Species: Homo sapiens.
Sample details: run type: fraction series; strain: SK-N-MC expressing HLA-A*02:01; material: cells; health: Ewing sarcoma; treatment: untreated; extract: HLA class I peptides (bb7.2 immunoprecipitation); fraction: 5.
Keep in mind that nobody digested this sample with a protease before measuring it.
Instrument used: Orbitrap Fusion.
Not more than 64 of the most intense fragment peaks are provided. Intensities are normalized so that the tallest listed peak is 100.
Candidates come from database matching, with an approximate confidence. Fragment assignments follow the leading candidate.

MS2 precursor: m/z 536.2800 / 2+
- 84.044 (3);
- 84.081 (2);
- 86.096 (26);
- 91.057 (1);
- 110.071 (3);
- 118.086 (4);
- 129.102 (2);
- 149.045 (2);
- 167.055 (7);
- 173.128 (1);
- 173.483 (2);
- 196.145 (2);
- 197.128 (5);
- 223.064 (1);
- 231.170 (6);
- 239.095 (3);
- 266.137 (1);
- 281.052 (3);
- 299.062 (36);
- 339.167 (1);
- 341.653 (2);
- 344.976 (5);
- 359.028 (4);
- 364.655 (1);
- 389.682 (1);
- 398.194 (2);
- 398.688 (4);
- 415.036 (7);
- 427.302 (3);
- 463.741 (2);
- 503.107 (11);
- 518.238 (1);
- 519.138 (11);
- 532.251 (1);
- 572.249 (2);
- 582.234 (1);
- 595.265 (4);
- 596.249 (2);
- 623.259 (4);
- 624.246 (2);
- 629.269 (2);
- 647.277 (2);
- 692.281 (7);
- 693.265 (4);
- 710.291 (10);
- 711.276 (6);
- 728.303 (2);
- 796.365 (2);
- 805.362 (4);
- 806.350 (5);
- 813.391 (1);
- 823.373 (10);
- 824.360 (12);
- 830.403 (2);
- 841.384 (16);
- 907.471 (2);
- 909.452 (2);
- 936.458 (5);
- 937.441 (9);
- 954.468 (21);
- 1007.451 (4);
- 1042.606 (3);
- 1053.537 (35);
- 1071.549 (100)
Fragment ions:
118.086  y1
231.170  y2
830.403  y7
728.303  b6
364.655  b6^2+
841.384  b7
954.468  b8
339.167  b3-H2O
623.259  b5-H2O
624.246  b5-NH3
710.291  b6-H2O
711.276  b6-NH3
823.373  b7-H2O
824.360  b7-NH3
936.458  b8-H2O
937.441  b8-NH3
813.391  a7
1071.549  p
84.044  imm(Q-NH3)
86.096  imm(L/I)
110.071  imm(H)
Potential peptides:
1) QLDM[+15.9949]HSIIV	0.99
PTMs: oxidation on M4
Molecular formula: C46H78N12O15S
Protein match: Fasciculation and elongation protein zeta-2 (FEZ2, Q9UHY8)
Residues: 143-151
Protein's organism: Homo sapiens
Observed mass: 1070.545 Da
Residues whose order the peaks leave open: Q1-L2, D3-S6